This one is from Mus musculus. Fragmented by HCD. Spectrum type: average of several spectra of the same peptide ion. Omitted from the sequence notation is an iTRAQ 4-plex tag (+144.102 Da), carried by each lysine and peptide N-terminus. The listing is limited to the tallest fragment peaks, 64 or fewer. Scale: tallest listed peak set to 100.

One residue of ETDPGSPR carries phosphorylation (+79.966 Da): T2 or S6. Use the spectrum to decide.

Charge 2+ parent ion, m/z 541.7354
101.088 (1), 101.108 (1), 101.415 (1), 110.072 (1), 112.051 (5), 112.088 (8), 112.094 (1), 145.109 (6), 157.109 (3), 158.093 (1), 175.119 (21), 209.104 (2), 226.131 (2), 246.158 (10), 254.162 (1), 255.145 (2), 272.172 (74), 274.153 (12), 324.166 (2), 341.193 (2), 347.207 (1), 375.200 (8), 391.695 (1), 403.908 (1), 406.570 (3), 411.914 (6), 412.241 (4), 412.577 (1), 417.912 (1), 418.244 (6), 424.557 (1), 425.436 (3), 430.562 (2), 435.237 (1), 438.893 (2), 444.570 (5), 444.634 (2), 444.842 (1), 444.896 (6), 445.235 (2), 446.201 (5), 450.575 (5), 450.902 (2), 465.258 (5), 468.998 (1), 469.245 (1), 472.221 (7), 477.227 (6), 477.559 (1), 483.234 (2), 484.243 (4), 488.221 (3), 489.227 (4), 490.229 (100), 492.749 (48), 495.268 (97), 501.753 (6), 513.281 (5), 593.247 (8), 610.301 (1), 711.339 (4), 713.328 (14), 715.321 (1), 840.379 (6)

When tested against b2 at 375.200, b3 at 490.229 and y5 at 593.247, the placement at S6 holds and the placement at T2 does not. The modification lies on S6, hence ETDPGS[Phospho]PR.

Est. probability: 0.99
Peak assignments:
b3	490.229
y5-H3PO4	495.268
y2	272.172
p-H3PO4 2+	492.749
y1	175.119
b6-H3PO4	713.328
b1	274.153
a1	246.158
imm R-NH3	112.088
y5	593.247
b2	375.200
b3-H2O	472.221
tag ion	145.109
y7-H3PO4	711.339
y1-H2O	157.109
y2-NH3	255.145
y3-H3PO4	341.193
y2-H2O	254.162
y1-NH3	158.093
y6-H3PO4	610.301
a2	347.207